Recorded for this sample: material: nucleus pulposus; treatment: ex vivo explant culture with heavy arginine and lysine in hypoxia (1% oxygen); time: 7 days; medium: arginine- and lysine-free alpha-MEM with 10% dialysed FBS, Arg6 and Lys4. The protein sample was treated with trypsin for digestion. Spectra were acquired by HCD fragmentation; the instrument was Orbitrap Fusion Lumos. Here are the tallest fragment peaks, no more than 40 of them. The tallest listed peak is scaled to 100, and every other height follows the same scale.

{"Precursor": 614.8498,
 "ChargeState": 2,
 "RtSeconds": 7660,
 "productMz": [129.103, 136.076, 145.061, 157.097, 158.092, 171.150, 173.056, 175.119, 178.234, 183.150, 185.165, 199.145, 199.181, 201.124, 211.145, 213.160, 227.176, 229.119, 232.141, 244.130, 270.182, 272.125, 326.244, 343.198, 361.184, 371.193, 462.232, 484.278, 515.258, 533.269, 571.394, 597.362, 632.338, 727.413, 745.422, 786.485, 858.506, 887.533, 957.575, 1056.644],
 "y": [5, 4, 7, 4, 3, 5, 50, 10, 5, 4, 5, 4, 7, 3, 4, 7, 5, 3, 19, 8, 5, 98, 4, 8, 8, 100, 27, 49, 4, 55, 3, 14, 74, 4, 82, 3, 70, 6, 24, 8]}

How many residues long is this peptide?
The peptide has 11 residues.

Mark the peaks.
175.119 is y1 +R, 232.141 is y2 +G, 361.184 is y3 +E, 462.232 is y4 +T, 533.269 is y5 +A, 632.338 is y6 +V, 745.422 is y7 +L, 858.506 is y8 +L, 957.575 is y9 +V, 1056.644 is y10 +V, 173.056 is b1 +(+43.01)-E, 272.125 is b2 +V, 371.193 is b3 +V, 484.278 is b4 +L, 597.362 is b5 +L, 158.092 is y1-NH3, 515.258 is y5-H2O, 727.413 is y7-H2O, 145.061 is a1, 244.130 is a2, 343.198 is a3, 171.150 is int VV-CO, 185.165 is int VL-CO, 199.145 is int VV, 199.181 is int LL-CO, 213.160 is int VL, 227.176 is int LL, 326.244 is int VLL

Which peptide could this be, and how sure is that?
(+43.01)-EVVLLVATEGR (fairly confident)

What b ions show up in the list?
b1, b2, b3, b4 and b5.

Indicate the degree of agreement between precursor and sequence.
Expected m/z 614.8484; deviation +2.2 ppm.